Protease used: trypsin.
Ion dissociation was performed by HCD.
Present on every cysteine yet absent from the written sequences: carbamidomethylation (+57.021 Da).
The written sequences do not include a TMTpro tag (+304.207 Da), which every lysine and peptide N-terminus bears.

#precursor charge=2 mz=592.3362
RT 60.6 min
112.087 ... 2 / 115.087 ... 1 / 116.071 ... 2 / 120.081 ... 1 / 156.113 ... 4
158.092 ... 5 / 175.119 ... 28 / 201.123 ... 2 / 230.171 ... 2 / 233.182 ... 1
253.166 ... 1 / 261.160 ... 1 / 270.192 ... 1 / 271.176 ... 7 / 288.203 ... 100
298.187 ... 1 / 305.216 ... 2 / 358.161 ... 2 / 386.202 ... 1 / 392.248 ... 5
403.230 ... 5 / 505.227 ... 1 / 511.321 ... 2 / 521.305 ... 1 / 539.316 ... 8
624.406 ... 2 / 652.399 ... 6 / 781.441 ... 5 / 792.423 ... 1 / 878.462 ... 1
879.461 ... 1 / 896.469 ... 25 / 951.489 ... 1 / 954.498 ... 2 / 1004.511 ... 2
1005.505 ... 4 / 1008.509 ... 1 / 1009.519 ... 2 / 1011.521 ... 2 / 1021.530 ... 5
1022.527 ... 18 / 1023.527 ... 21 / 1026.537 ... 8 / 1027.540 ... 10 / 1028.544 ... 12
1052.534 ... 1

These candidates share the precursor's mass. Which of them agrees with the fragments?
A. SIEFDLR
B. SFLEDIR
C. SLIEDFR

SFLEDIR (B).

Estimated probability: 99%
Fragment annotation:
175.12 → y1
288.20 → y2
403.23 → y3
792.42 → y6
392.25 → b1
539.32 → b2
652.40 → b3
781.44 → b4
896.47 → b5
158.09 → y1-NH3
270.19 → y2-H2O
271.18 → y2-NH3
386.20 → y3-NH3
521.31 → b2-H2O
878.46 → b5-H2O
511.32 → a2
624.41 → a3
261.16 → int(FL)
358.16 → int(LED)
505.23 → int(FLED)
112.09 → immonium R-NH3
120.08 → immonium F
305.22 → tag ion